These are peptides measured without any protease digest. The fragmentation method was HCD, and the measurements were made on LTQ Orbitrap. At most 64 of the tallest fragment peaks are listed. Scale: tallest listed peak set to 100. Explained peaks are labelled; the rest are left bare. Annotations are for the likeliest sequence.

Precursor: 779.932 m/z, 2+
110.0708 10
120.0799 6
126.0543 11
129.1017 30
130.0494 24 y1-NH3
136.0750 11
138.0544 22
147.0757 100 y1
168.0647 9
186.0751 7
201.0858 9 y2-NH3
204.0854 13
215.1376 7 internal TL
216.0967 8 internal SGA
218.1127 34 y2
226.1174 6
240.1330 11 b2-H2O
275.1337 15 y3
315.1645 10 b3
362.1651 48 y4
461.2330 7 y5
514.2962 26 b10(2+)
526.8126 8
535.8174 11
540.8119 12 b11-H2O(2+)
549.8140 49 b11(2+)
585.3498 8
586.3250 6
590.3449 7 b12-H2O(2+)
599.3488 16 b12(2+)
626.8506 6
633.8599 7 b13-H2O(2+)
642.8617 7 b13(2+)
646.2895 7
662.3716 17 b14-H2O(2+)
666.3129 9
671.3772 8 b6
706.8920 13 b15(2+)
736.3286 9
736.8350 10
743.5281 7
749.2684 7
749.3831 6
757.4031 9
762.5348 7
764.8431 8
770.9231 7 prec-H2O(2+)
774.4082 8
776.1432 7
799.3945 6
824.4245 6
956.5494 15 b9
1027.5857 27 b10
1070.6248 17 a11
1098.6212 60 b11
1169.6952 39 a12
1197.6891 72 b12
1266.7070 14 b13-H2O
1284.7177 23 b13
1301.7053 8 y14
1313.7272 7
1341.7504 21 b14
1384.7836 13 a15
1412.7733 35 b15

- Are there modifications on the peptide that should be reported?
  No modification to report.

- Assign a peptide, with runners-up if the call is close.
  EKGVRTLTAAAVSGAQ - 98%

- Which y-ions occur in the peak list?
  y1, y2, y3, y4, y5 and y14.